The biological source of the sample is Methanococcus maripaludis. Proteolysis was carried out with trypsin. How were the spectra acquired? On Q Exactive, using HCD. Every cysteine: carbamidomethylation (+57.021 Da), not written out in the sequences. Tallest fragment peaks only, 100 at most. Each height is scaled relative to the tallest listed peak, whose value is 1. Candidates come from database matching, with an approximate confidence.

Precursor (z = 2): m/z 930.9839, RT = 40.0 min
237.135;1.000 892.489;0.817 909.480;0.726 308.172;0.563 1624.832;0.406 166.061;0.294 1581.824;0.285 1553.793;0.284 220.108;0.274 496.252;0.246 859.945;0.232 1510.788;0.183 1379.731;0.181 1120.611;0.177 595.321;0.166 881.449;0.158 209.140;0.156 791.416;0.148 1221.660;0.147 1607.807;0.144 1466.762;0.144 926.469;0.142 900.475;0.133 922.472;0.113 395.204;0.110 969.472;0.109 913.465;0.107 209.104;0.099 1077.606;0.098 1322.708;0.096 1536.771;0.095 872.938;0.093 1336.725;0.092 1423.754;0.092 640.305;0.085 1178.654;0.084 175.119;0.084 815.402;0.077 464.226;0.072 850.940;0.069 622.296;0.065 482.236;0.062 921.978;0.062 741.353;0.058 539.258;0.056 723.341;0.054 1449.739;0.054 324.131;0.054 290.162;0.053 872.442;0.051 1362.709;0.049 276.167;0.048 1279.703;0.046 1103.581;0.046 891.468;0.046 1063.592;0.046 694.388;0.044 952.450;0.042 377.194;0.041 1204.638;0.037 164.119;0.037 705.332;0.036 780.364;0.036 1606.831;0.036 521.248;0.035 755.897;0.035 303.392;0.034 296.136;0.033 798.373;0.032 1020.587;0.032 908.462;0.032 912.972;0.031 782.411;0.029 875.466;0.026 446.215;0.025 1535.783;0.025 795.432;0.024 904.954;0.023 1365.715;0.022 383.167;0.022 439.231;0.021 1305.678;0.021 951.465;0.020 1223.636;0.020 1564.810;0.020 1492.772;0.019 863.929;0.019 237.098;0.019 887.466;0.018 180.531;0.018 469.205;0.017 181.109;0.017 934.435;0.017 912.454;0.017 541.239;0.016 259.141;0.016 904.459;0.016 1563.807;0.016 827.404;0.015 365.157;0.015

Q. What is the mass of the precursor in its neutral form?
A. 1859.953 Da, found by subtracting 1.00728 from the m/z and multiplying the difference by 2.

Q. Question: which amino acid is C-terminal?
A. R, arginine.

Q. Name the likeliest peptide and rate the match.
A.
#1 VHASSGTTGK[+43.0058]PTVVGYTR - 90%

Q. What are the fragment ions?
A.
- y1, 175.119
- HA-28 internal, 181.109
- HA internal, 209.104
- a2, 209.140
- b2, 237.135
- y2-17, 259.141
- y2, 276.167
- b3-18, 290.162
- HAS internal, 296.136
- b3, 308.172
- b4-18, 377.194
- HASS internal, 383.167
- b4, 395.204
- y3, 439.231
- b5-18, 464.226
- b5, 482.236
- y4, 496.252
- b6-18, 521.248
- b6, 539.258
- y5, 595.321
- b7-18, 622.296
- b7, 640.305
- y6, 694.388
- b8-18, 723.341
- b8, 741.353
- b9-18, 780.364
- y7, 795.432
- b9, 798.373
- y17-18^2+, 872.442
- y17-17^2+, 872.938
- y8-17, 875.466
- y17^2+, 881.449
- y8, 892.489
- prec-18^2+, 921.978
- prec-17^2+, 922.472
- b10-18, 951.465
- b10-17, 952.450
- b10, 969.472
- y9, 1063.592
- y10-17, 1103.581
- y10, 1120.611
- y11-17, 1204.638
- y11, 1221.660
- y12-17, 1305.678
- y12, 1322.708
- y13-17, 1362.709
- b14, 1365.715
- y13, 1379.731
- y14-17, 1449.739
- y14, 1466.762
- y15-18, 1535.783
- y15-17, 1536.771
- y15, 1553.793
- y16-18, 1606.831
- y16-17, 1607.807
- y16, 1624.832

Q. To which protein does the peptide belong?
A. Phenylacetate-CoA ligase (HNP85_000374, A0A8T4H2Y1), residues 87 to 104 (not unique: other genes encoding it, 9).

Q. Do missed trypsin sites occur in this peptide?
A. None present.